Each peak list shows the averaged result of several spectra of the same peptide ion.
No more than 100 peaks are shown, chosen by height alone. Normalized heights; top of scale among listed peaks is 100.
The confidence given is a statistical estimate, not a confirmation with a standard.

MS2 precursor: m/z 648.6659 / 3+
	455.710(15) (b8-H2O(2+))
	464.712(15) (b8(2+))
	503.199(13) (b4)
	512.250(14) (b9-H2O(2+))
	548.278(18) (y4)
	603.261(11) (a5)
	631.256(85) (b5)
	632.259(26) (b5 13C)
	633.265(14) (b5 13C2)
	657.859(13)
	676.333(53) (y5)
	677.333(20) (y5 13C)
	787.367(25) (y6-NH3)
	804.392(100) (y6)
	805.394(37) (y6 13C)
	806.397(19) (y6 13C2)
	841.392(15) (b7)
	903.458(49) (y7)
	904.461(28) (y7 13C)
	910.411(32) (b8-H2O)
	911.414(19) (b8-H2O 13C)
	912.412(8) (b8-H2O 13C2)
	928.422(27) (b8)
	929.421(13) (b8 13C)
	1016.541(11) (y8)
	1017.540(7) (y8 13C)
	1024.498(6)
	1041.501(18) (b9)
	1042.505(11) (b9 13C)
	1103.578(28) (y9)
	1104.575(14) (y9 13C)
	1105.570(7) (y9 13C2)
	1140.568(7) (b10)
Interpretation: MHYAQPLSIVQQEMLR
How sure: 99%
Other candidates: none in contention
Mods: none

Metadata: The sample is from Zea mays. The technique used to fragment the peptides was CID.